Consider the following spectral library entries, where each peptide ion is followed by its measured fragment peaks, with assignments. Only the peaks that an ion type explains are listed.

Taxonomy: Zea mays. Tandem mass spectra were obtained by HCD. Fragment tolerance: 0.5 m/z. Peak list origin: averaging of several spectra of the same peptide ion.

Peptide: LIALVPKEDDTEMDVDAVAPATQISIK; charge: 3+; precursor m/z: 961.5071
<peaks>
mz:460.41 ab:0.059 [y4]
mz:510.48 ab:0.175 [b5]
mz:663.10 ab:0.055 [b12++]
mz:760.54 ab:0.042 [y7]
mz:857.63 ab:0.745 [y8]
mz:928.67 ab:0.527 [y9]
mz:929.65 ab:0.272 [y9 iso1]
mz:943.65 ab:1.000 [y18-H2O++]
mz:952.81 ab:0.475 [y18++]
mz:1027.70 ab:0.187 [y10]
mz:1094.71 ab:0.026 [b10]
mz:1098.68 ab:0.093 [y11]
mz:1099.72 ab:0.058 [y11 iso1]
mz:1213.73 ab:0.142 [y12]
mz:1214.76 ab:0.099 [y12 iso1]
mz:1324.78 ab:0.080 [b12]
mz:1455.85 ab:0.017 [b13]
mz:1558.82 ab:0.035 [y15]
mz:1570.89 ab:0.054 [b14]
mz:1571.89 ab:0.046 [b14 iso1]
</peaks>
ID confidence: secure

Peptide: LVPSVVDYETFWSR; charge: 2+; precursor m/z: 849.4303
<peaks>
mz:136.05 ab:0.111 [immonium Y]
mz:159.10 ab:0.142 [immonium W]
mz:175.22 ab:0.144 [y1]
mz:185.16 ab:0.629 [a2]
mz:262.19 ab:0.147 [y2]
mz:397.28 ab:0.087 [b4]
mz:448.32 ab:0.106 [y3]
mz:595.46 ab:0.121 [b6 or y4]
mz:696.48 ab:0.278 [y5]
mz:743.62 ab:0.402 [y12++]
mz:825.50 ab:0.333 [y6]
mz:826.55 ab:0.142 [y6 iso1]
mz:988.57 ab:0.685 [y7]
mz:989.55 ab:0.287 [y7 iso1]
mz:1103.58 ab:1.000 [y8]
mz:1104.60 ab:0.456 [y8 iso1]
mz:1202.63 ab:0.913 [y9]
mz:1203.64 ab:0.458 [y9 iso1]
mz:1301.73 ab:0.315 [y10]
mz:1302.71 ab:0.205 [y10 iso1]
mz:1388.76 ab:0.328 [y11]
mz:1389.75 ab:0.185 [y11 iso1]
mz:1485.78 ab:0.296 [y12]
mz:1486.81 ab:0.223 [y12 iso1]
</peaks>
ID confidence: secure

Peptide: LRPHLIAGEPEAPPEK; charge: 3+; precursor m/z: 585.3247
<peaks>
mz:136.02 ab:0.358 [b2++]
mz:258.15 ab:0.078 [y2-H2O]
mz:270.26 ab:0.100 [b2]
mz:309.29 ab:0.524 [b5++]
mz:365.89 ab:0.258 [b6++]
mz:373.25 ab:0.163 [y3]
mz:401.35 ab:0.167 [b7++]
mz:452.35 ab:0.113 [y4-H2O]
mz:470.34 ab:1.000 [y4]
mz:487.41 ab:0.033 [b4-NH3]
mz:494.51 ab:0.151 [b9++]
mz:504.38 ab:0.881 [b4]
mz:505.35 ab:0.218 [b4 iso1]
mz:541.36 ab:0.332 [y5]
mz:607.29 ab:0.066 [b11++]
mz:617.49 ab:0.542 [b5]
mz:618.40 ab:0.104 [b5 iso1]
mz:652.39 ab:0.053 [y6-H2O]
mz:670.45 ab:0.100 [y6]
mz:702.56 ab:0.071 [a6]
mz:730.53 ab:0.229 [b6]
mz:731.51 ab:0.071 [b6 iso1]
mz:767.49 ab:0.614 [y7]
mz:801.61 ab:0.081 [b7]
mz:858.63 ab:0.128 [b8]
mz:953.53 ab:0.165 [y9]
mz:954.52 ab:0.073 [y9 iso1]
mz:987.64 ab:0.313 [b9]
mz:988.66 ab:0.146 [b9 iso1]
mz:1006.58 ab:0.075 [y10-H2O]
mz:1024.58 ab:0.262 [y10]
mz:1025.54 ab:0.056 [y10 iso1]
</peaks>
ID confidence: secure